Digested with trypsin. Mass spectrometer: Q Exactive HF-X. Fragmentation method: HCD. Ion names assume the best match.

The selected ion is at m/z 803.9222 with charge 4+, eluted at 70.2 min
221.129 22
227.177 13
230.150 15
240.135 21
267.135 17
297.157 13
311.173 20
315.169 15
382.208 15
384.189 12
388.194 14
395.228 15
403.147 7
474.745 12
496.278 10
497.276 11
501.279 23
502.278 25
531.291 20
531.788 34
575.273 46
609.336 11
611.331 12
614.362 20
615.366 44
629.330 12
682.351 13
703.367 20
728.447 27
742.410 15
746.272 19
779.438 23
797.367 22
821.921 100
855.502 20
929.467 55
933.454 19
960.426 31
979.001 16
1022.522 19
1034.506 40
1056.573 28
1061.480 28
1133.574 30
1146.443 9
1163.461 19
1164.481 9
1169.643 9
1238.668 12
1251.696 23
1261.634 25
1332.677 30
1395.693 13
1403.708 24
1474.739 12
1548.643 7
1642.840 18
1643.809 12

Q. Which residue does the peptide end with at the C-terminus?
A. Lysine [K].

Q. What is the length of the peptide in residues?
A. Residue count: 32.

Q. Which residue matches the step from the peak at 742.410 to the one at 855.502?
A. gap=113.092; residue=leucine or isoleucine (L/I); residue mass=113.084

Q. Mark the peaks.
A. 575.273 = y5 | 703.367 = y6 | 933.454 = y8 | 1034.506 = y9 | 1133.574 = y10 | 1261.634 = y11 | 1332.677 = y12 | 1403.708 = y13 | 1474.739 = y14 | 1642.840 = y16 | 821.921 = y16^2+ | 929.467 = y19^2+ | 979.001 = y20^2+ | 1022.522 = y21^2+ | 629.330 = b6 | 315.169 = b6^2+ | 742.410 = b7 | 855.502 = b8 | 1056.573 = b10 | 1169.643 = b11 | 1238.668 = b12-18 | 227.177 = LL internal | 240.135 = APA internal | 311.173 = APAA internal | 382.208 = PAAAA internal

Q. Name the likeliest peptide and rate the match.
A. GKDIQSLLSNLSVGSAPAAAAQVTTEKPSEDK, 99%

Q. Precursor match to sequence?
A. The theoretical m/z is 803.9216, which gives an error of +0.8 ppm.

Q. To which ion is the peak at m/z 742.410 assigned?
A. The ion b7 accounts for m/z 742.410: the first 7 residues (GKDIQSL), charge 1+.